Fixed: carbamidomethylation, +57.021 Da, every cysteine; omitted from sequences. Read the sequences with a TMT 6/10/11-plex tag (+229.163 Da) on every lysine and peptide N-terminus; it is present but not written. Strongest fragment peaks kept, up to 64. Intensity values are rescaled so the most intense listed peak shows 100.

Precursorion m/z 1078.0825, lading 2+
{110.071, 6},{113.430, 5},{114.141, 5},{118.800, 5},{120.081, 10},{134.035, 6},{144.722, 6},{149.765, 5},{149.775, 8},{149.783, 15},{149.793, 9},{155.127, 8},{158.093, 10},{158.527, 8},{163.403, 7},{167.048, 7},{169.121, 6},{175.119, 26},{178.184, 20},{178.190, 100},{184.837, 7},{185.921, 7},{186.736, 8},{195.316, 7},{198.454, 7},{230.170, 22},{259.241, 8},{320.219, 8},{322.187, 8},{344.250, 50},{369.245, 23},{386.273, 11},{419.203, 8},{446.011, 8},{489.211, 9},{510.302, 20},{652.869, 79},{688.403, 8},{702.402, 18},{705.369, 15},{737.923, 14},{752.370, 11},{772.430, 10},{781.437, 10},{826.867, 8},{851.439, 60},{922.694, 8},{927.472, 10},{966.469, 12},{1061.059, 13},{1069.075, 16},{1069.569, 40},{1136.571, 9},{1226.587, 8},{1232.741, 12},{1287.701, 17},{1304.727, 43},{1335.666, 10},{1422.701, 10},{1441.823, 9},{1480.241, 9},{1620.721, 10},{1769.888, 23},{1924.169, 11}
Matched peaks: 110.071 [imm H]; 120.081 [imm F]; 158.093 [y1-NH3]; 175.119 [y1]; 230.170 [cleaved tag]; 322.187 [y2]; 386.273 [b1]; 419.203 [y3-NH3]; 652.869 [b10 2+]; 702.402 [b11 2+]; 737.923 [b12 2+]; 752.370 [y7]; 772.430 [b13-H2O 2+]; 781.437 [b13 2+]; 851.439 [y8]; 966.469 [y9]; 1069.075 [precursor-H2O 2+]; 1069.569 [precursor-NH3 2+]; 1136.571 [y11]; 1287.701 [b10-NH3]; 1304.727 [b10]; 1335.666 [y13]; 1422.701 [y14]; 1769.888 [y17]
Candidate sequences:
* RPLHSAQAVDVASASNFR [0.99]
Modified residues: only the fixed ones | Elemental formula: C90[13C]4H152N29[15N]O28 | Mass error: +0.4 ppm | Matched intensity: 49% | Bonds covered: 11 of 17 | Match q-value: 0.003 | From protein: Aminopeptidase B (RNPEP, Q9H4A4) | Protein's organism: Homo sapiens

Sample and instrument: Sample: Homo sapiens. The study examines how exposure to conventional glucose-based peritoneal dialysis fluid changes the proteome of peritoneal vascular endothelium. Omental arterioles were micro-dissected from biopsies of children on peritoneal dialysis and of age-matched controls with normal renal function, then compared by TMT multiplexed proteomics; a parallel in vitro endothelial cell model tested dialysis fluid with and without alanyl-glutamine. Enzymatic digestion was performed using trypsin. Setup: Q Exactive, HCD.